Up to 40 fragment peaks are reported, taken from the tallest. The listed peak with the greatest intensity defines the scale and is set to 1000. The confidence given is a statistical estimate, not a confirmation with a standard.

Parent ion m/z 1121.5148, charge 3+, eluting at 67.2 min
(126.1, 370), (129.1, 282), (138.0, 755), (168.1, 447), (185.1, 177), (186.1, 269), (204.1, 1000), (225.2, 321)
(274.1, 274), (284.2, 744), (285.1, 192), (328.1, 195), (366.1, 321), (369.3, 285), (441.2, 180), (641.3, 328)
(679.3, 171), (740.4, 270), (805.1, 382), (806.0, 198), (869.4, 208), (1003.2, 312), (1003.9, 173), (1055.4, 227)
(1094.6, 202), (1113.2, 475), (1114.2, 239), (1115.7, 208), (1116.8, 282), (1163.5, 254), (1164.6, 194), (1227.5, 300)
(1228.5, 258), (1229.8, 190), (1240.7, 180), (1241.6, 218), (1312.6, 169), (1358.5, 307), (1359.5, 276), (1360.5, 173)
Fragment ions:
679.3  y6
1240.7  y11
805.1  y15^2
1003.2  y19^2
225.2  b2 +SH
328.1  b3 +C
441.2  b4 +I
641.3  b6 +AE
740.4  b7 +V
869.4  b8 +E
1227.5  b11 +NDE
1358.5  b12 +M
129.1  y1-18
1115.7  p-18^3
1359.5  b12+i
Rank 1: SHCIAEVENDEMPADLPSLAADFVESKDVCK - 0.90
Modified residues: none; Theoretical neutral mass: 3361.5152 Da; Precursor mass error: +2.2 ppm; Source protein: Albumin (ALB, P02768); Position in protein: 311-341; Residues whose order the peaks leave open: S1-H2, A5-E6, N9-E11, P13-L16, P17-A20, A21-E25, S26-K31

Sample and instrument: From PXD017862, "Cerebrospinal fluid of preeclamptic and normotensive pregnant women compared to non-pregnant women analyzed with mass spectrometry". The analysed material came from Homo sapiens. Sample conditions: material: cerebrospinal fluid. The protease here was trypsin. MS instrument: Orbitrap Fusion Lumos | fragmentation: HCD. Low-resolution MS/MS; allow 0.5 m/z on fragment masses.